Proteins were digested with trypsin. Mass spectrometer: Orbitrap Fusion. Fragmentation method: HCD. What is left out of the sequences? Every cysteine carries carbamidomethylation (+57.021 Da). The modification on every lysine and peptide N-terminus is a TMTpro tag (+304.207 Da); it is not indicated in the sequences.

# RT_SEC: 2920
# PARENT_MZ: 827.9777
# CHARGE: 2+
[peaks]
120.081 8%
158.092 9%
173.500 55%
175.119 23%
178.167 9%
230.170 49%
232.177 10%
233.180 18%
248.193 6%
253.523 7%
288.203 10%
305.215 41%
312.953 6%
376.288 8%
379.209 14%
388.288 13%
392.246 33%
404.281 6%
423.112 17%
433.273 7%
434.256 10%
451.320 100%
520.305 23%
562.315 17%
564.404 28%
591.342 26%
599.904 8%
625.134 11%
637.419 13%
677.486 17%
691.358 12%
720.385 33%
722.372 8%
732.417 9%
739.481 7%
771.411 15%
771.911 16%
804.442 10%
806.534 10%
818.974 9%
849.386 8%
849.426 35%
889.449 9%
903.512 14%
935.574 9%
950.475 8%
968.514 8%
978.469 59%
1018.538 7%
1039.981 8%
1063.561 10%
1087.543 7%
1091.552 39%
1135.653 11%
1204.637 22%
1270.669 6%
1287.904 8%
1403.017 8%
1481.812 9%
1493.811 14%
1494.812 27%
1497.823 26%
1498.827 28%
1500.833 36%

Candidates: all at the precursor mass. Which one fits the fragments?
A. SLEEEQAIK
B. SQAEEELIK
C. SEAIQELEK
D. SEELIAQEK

SQAEEELIK, labeled B.

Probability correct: 99%
Fragment assignments:
  451.320 y1
  564.404 y2
  677.486 y3
  806.534 y4
  935.574 y5
  1135.653 y7
  392.246 b1
  520.305 b2
  591.342 b3
  720.385 b4
  849.426 b5
  978.469 b6
  1091.552 b7
  1204.637 b8
  950.475 a6
  1063.561 a7
  818.974 parent-H2O^2+
  305.215 whole tag